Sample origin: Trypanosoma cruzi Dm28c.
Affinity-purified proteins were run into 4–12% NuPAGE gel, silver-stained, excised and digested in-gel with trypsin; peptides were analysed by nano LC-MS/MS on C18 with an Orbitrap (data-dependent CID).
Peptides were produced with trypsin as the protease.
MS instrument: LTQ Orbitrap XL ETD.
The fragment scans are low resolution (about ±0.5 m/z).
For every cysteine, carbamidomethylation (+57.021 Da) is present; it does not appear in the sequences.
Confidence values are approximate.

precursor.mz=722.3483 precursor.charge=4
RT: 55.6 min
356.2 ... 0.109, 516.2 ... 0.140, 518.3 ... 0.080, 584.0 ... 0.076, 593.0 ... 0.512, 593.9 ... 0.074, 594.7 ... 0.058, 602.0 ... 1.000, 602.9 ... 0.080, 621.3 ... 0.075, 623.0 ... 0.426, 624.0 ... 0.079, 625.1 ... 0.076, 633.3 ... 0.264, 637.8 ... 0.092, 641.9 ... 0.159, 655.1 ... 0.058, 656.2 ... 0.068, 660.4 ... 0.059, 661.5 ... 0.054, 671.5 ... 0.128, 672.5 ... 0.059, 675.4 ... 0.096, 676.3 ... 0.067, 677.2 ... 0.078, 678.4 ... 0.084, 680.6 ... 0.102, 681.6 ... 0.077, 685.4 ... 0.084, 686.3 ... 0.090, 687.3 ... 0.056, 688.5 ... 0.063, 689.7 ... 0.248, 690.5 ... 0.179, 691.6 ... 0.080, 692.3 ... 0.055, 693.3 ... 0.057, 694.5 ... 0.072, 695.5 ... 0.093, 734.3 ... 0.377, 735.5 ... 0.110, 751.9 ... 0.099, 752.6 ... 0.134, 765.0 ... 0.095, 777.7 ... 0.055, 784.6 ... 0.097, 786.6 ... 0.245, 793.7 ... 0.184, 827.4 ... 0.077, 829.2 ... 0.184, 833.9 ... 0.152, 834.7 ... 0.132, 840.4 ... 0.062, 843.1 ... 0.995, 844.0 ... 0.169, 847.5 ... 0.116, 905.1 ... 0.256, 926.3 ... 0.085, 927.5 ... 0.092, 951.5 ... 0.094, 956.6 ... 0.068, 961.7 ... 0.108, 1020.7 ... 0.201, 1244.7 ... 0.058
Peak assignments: 518.3 [y4], 602.0 [y10++], 633.3 [y5], 689.7 [y18+++], 734.3 [y6 or b7], 752.6 [y13-H2O++], 765.0 [b14++], 784.6 [b15-H2O++], 793.7 [b15++], 833.9 [b16-H2O++], 843.1 [b16++], 847.5 [y7], 1020.7 [b19++]
Leading candidate: IPAYFAASGEKETYGVPEELTDDEVR - fairly confident
Monoisotopic mass: 2885.3607 Da
Intensity explained: 41%
Backbone bonds with an ion: 7 of 25
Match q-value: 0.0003
Source protein: Prostaglandin F2alpha synthase (TCDM_00059, V5BT91)
Organism: Trypanosoma cruzi
Measured neutral mass: 2885.364 Da
Stretches of unproven order: I1-S8, G9-Y14, P17-E19, L20-T21, D23-R26